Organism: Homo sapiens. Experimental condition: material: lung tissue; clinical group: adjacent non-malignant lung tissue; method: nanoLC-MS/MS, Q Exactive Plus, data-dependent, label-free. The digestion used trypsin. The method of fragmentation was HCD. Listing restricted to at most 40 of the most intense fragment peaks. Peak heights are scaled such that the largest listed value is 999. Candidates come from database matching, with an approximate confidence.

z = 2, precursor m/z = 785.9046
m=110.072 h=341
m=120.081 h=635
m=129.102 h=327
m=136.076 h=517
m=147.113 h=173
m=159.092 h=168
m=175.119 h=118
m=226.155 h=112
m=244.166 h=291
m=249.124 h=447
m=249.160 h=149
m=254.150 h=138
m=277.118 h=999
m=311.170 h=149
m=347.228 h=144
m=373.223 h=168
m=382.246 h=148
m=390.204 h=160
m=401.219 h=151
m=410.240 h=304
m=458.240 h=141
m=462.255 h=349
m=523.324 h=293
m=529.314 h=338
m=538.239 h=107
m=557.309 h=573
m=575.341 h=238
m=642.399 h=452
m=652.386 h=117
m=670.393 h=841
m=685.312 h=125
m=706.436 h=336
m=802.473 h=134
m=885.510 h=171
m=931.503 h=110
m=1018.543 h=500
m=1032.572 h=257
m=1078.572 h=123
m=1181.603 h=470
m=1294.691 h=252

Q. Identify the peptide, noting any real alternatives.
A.
1. FEIYSENILN(+0.98)SLK | very strong

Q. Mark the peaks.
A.
| m/z | ion |
|---|---|
| 120.081 | imm. F |
| 129.102 | y1-H2O |
| 136.076 | imm. Y |
| 147.113 | y1 |
| 249.124 | a2 |
| 277.118 | b2 |
| 347.228 | y3 |
| 390.204 | b3 |
| 462.255 | y4 |
| 575.341 | y5 |
| 802.473 | y7 |
| 931.503 | y8 |
| 1018.543 | y9 |
| 1181.603 | y10 |
| 1294.691 | y11 |

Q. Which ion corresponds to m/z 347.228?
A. m/z 347.228 corresponds to y3, i.e. the last 3 residues (SLK), charge 1+.